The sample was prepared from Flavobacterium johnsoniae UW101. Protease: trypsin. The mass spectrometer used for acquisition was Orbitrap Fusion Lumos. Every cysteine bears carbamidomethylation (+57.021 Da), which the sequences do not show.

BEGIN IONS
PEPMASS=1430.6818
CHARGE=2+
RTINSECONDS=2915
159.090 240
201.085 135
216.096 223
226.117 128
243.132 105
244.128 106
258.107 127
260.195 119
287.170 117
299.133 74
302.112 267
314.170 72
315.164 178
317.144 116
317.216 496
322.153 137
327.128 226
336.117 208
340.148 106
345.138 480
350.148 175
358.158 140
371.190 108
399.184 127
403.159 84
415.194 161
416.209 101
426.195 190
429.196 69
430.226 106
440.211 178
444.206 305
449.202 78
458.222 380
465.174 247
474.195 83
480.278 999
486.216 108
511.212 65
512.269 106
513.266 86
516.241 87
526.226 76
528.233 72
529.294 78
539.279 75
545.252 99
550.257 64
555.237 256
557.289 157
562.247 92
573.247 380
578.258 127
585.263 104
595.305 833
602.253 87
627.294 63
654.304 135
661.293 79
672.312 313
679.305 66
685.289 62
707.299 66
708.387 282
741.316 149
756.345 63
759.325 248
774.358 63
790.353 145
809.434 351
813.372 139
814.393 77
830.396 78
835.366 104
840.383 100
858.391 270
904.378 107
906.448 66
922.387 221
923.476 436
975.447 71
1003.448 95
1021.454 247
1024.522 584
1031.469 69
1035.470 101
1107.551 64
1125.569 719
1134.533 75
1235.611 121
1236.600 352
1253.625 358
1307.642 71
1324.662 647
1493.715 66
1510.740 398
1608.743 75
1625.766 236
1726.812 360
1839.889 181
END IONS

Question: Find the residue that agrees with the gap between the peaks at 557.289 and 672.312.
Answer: Delta = 115.023; match: aspartate (D) (residue mass 115.027).

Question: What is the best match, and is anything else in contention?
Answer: VSGAELDWYLTDWAQTTNTIDYGIK 0.99

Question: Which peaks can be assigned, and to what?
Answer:
260.195  y2 +IK
317.216  y3 +G
480.278  y4 +Y
595.305  y5 +D
708.387  y6 +I
809.434  y7 +T
923.476  y8 +N
1024.522  y9 +T
1125.569  y10 +T
1253.625  y11 +Q
1324.662  y12 +A
1510.740  y13 +W
1625.766  y14 +D
1726.812  y15 +T
1839.889  y16 +L
244.128  b3 +VSG
315.164  b4 +A
444.206  b5 +E
557.289  b6 +L
672.312  b7 +D
858.391  b8 +W
1021.454  b9 +Y
1134.533  b10 +L
906.448  y8-NH3
1107.551  y10-H2O
1235.611  y11-H2O
1236.600  y11-NH3
1307.642  y12-NH3
1493.715  y13-NH3
1608.743  y14-NH3
226.117  b3-H2O
426.195  b5-H2O
539.279  b6-H2O
654.304  b7-H2O
840.383  b8-H2O
1003.448  b9-H2O
287.170  a4
416.209  a5
529.294  a6
830.396  a8
201.085  internal AE
216.096  internal TN
243.132  internal EL
258.107  internal GAE
299.133  internal TTN-H2O
302.112  internal DW
314.170  internal AEL
317.144  internal TTN
322.153  internal WY-CO
336.117  internal DYG
340.148  internal ELD-H2O
345.138  internal SGAE
350.148  internal WY
358.158  internal ELD
371.190  internal GAEL
403.159  internal TDW
415.194  internal LDW
429.196  internal AELD
430.226  internal TNTI
449.202  internal IDYG
465.174  internal DWY
474.195  internal TDWA
516.241  internal LTDW
578.258  internal LDWY
159.090  Imm-W

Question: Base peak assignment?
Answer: The identity of the m/z 480.278 peak is y4: the last 4 residues (YGIK), charge 1+.

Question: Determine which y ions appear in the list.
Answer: y2, y3, y4, y5, y6, y7, y8, y9, y10, y11, y12, y13, y14, y15 and y16.

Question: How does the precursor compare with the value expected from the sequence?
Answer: A theoretical m/z of 1430.6874 puts the error at -3.9 ppm.